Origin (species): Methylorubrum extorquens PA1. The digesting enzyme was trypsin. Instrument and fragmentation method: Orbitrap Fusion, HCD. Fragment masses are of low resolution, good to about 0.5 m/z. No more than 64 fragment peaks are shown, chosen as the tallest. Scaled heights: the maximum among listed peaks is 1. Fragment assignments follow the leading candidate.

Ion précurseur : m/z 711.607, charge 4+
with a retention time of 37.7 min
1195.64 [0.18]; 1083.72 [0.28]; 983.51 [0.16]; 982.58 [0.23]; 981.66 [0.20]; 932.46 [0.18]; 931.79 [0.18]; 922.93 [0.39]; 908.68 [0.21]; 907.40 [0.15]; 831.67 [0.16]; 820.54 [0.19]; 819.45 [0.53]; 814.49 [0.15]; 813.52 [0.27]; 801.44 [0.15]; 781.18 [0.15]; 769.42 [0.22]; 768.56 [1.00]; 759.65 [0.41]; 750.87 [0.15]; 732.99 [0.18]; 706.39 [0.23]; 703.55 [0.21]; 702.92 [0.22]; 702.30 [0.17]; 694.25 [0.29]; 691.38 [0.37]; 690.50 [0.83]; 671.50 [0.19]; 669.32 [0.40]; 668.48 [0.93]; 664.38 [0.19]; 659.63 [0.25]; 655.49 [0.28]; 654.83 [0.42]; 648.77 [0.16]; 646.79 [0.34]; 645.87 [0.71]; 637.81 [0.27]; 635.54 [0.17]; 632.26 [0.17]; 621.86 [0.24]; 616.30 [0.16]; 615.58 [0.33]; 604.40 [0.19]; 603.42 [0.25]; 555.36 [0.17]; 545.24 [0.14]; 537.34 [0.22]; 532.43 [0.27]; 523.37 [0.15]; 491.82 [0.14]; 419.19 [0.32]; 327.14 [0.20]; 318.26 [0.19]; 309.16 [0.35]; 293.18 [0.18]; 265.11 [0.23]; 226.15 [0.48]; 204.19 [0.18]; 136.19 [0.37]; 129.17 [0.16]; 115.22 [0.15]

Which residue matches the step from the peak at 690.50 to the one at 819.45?
The spacing of 128.95 matches glutamate (E), whose residue mass is 129.04.

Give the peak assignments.
204.19 = y2+, 318.26 = y3+, 419.19 = y4+, 532.43 = y5+, 603.42 = y6+, 690.50 = y7+, 819.45 = y8+, 982.58 = y9+, 491.82 = y9++, 1083.72 = y10+, 654.83 = y12++, 555.36 = b5+, 732.99 = b15++, 768.56 = b16++, 931.79 = b19++, 129.17 = y1-H2O+, 537.34 = b5-H2O+, 706.39 = b7-NH3+, 759.65 = b16-H2O++, 136.19 = imm. Y, 691.38 = y7+ iso1, 983.51 = y9+ iso1

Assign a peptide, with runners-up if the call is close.
EAPKEPAPAKTESAGAPQTYESAITNGK (99%)

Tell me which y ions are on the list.
y2, y3, y4, y5, y6, y7, y8, y9, y10 and y12.

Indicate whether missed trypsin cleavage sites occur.
2, on the C-terminal side of K4 and K10.